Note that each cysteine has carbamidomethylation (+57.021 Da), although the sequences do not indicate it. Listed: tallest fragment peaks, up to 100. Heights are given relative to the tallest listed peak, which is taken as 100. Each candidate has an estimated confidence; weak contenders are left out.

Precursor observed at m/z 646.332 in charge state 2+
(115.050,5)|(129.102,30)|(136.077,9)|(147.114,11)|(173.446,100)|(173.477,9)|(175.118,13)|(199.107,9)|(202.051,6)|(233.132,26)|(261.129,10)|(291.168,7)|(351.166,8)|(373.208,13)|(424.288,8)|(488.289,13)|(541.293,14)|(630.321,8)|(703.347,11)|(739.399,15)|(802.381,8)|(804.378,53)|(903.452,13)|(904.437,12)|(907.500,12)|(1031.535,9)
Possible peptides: {"M[Oxidation]IKVPEGTESGK": "high, 90%"}
Modifications: oxidation on M1
Elemental formula: C54H94N14O20S
Theoretical neutral mass: 1290.6490 Da
Share of listed intensity explained: 40%
Protein match: Chaperone protein DnaJ (dnaJ, Q8RH03)
Residues: 310-321
Precursor neutral mass: 1290.649 Da
Assignments: y1-H2O = 129.102, y1 = 147.114, a2 = 233.132, b2 = 261.129, y3 = 291.168, b4 = 488.289, y8 = 804.378, y9 = 903.452, y10 = 1031.535

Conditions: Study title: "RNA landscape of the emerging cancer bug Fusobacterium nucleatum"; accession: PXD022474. Material from Fusobacterium nucleatum subsp. nucleatum ATCC 23726 was analysed. The sample: strain: ATCC 23726. Protease for the digest: trypsin. Measured on Orbitrap Fusion (HCD).